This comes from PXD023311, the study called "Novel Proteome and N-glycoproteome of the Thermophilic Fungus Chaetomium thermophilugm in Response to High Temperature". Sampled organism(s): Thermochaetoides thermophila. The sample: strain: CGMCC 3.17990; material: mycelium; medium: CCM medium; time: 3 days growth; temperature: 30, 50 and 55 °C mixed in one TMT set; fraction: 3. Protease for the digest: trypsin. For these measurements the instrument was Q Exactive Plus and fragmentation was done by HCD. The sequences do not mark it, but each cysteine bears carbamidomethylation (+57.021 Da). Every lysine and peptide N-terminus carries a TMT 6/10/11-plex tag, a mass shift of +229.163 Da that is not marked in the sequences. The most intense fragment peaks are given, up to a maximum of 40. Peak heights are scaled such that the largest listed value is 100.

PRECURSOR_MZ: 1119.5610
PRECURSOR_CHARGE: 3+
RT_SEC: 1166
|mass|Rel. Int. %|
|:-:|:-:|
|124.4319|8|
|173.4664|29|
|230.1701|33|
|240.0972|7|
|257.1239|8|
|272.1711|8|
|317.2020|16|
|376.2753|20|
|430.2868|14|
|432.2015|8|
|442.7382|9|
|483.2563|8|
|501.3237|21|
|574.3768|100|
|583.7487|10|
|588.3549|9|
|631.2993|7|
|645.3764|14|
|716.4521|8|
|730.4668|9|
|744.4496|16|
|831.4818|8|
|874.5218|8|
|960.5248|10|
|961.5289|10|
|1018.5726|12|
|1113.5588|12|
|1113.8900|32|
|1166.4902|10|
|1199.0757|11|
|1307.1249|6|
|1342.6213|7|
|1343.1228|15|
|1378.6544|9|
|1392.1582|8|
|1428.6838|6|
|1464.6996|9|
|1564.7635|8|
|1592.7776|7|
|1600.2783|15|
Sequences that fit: no peptide assigned